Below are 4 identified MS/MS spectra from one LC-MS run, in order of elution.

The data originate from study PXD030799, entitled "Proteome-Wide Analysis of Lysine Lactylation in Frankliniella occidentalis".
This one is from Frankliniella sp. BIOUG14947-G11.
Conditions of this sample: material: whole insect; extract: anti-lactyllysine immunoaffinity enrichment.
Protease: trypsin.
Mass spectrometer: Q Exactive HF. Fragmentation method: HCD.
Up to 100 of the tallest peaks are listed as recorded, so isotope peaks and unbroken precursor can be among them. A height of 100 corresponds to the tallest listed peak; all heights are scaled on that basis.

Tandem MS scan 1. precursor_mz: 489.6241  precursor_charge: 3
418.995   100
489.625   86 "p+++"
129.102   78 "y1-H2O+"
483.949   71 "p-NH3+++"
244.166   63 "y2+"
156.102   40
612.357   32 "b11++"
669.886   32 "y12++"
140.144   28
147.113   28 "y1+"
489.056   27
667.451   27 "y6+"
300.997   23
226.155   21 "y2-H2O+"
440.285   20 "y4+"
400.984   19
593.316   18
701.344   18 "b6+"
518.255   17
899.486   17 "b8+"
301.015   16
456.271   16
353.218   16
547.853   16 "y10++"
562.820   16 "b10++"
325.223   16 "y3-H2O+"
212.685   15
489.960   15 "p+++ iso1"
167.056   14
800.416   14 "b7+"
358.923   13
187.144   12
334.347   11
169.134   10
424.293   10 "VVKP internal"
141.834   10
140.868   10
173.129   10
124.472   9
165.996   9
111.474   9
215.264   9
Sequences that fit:
#1 KDEGAK[Lactyl]VVKPVPK (prob. 0.90)
Explained intensity: 56%
Cleavages seen: 9 of 12
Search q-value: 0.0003

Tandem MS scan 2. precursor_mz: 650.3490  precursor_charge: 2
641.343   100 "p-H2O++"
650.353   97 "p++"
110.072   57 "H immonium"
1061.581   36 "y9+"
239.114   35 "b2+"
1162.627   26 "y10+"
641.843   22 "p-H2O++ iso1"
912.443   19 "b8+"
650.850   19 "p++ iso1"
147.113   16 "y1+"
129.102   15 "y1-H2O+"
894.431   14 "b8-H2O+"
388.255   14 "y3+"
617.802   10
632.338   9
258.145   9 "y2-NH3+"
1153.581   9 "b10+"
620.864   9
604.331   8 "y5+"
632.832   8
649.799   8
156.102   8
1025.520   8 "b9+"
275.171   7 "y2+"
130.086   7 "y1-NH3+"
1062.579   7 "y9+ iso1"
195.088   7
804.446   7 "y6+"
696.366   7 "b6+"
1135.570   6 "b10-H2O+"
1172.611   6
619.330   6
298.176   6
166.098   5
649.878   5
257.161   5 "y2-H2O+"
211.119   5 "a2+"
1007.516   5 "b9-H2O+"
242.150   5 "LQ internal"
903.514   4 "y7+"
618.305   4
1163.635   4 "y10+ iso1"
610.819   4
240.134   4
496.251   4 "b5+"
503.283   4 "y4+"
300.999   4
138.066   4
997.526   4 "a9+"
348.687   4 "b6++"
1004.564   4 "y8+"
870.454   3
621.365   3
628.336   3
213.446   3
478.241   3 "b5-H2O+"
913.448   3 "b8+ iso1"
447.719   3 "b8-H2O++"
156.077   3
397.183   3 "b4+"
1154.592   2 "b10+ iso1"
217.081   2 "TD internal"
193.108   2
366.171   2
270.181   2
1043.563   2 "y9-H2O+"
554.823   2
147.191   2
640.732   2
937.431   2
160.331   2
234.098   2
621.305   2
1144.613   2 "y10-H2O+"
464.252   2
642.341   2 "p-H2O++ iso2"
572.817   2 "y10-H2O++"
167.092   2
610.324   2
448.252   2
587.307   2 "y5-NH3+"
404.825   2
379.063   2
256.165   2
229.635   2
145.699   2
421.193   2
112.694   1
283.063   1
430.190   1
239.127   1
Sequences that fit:
#1 HTGTVK[Lactyl]TDLQK (prob. 0.90)
Explained intensity: 79%
Cleavages seen: 10 of 10
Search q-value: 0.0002

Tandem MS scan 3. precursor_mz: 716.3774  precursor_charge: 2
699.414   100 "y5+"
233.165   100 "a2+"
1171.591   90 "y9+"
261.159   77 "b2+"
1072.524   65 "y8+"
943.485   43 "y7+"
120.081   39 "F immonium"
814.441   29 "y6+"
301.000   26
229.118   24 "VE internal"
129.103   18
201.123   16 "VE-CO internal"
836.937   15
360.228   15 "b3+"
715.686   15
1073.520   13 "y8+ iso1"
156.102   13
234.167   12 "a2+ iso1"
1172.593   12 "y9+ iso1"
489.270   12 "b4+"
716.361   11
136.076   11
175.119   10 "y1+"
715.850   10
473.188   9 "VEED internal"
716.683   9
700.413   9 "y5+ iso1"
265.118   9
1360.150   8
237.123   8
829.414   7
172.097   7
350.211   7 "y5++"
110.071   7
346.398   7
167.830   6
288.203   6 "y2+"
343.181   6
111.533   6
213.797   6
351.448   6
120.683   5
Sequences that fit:
#1 FIVEEDPNK[Lactyl]LR (prob. 0.90)
Explained intensity: 76%
Cleavages seen: 7 of 10
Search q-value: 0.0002

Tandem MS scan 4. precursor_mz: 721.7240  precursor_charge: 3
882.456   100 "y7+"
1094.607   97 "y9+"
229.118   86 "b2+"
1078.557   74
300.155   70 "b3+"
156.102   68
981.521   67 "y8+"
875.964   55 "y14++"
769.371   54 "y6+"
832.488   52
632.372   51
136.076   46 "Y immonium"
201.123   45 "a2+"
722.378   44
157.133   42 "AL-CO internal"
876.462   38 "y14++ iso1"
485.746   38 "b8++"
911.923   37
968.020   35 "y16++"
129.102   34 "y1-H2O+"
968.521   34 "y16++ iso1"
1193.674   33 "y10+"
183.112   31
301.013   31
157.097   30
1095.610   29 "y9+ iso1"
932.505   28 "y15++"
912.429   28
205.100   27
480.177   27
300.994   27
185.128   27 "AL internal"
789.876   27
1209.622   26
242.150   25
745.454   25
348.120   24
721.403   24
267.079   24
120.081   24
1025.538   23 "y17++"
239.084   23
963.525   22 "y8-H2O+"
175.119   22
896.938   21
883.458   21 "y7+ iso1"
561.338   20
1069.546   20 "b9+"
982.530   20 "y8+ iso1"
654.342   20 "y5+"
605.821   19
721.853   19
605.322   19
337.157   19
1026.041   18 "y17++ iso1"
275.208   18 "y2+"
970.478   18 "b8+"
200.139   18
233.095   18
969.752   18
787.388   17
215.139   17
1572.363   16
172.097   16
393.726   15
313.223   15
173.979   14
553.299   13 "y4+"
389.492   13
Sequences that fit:
#1 IDALNENK[Lactyl]VLVLDTDYKK (prob. 0.85)
Explained intensity: 52%
Cleavages seen: 12 of 17
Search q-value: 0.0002